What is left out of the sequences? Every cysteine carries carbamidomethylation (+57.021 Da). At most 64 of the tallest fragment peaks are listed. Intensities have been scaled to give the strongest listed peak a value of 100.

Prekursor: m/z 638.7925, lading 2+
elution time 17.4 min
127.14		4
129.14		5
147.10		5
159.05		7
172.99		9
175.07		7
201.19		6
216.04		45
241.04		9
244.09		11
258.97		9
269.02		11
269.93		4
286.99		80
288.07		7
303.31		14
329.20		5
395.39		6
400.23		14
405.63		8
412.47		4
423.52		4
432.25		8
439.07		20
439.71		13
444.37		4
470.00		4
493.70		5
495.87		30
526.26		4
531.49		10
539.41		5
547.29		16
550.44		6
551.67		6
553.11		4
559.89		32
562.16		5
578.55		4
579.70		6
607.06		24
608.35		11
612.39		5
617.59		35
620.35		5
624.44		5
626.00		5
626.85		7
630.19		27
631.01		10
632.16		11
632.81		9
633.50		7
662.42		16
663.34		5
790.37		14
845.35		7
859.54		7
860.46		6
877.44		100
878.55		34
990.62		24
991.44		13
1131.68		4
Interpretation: (carb)-DGAISQDDEKR [85%]; or anything else [15%]
Modified residues: carbamylation on the N-terminus | Bond coverage: 10 of 10 | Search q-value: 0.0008 | Order taken from the database: none
Peak identities:
159.05 b1
175.07 y1
216.04 b2
258.97 a3
269.02 b3-H2O
286.99 b3
303.31 y2
400.23 b4
432.25 y3
495.87 y8²⁺
531.49 y9²⁺
547.29 y4
559.89 y10²⁺
662.42 y5
663.34 y5 isotope
790.37 y6
845.35 b8
859.54 y7-H2O
877.44 y7
878.55 y7 isotope
990.62 y8
991.44 y8 isotope

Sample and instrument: Origin (species): Methylorubrum extorquens PA1. Sample conditions: strain: PA1; material: bacterial cells; setting: in planta (Arabidopsis thaliana phyllosphere). Digestion enzyme: trypsin. Instrument: Orbitrap Fusion, HCD. Fragment m/z values are accurate only to about 0.5.